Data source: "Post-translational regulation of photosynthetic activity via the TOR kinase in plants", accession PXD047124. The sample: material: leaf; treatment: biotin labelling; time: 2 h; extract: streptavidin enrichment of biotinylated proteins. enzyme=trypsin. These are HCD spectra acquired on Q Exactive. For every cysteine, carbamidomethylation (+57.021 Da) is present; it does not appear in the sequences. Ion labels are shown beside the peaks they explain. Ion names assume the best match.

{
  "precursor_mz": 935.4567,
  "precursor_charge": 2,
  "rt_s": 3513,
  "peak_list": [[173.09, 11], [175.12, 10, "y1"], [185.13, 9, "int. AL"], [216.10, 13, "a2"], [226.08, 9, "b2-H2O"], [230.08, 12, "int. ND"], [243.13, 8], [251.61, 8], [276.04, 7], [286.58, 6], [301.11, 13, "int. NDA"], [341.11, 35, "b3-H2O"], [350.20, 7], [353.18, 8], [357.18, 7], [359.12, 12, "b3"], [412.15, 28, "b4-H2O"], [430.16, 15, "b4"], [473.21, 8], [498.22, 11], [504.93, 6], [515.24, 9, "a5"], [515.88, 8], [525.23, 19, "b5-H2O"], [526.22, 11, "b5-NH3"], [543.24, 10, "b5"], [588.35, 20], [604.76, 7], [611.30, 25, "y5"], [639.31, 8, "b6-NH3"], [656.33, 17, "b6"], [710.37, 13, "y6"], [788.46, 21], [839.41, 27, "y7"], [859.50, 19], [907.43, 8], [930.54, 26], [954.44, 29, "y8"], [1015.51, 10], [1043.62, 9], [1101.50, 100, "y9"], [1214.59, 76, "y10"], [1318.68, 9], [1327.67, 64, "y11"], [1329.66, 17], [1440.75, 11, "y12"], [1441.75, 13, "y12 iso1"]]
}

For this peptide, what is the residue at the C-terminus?
It is arginine (R).

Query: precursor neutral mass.
Multiplying (m/z − 1.00728) by 2 gives a neutral mass of 1868.899 Da.

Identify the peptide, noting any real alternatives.
* ENDALLIFDEVMTGFR, 99%

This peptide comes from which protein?
Glutamate-1-semialdehyde 2,1-aminomutase, chloroplastic (GSA, P31593, Nicotiana tabacum), residues 282 to 297; it is shared, with other genes numbering 3.

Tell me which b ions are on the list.
b3, b4, b5 and b6.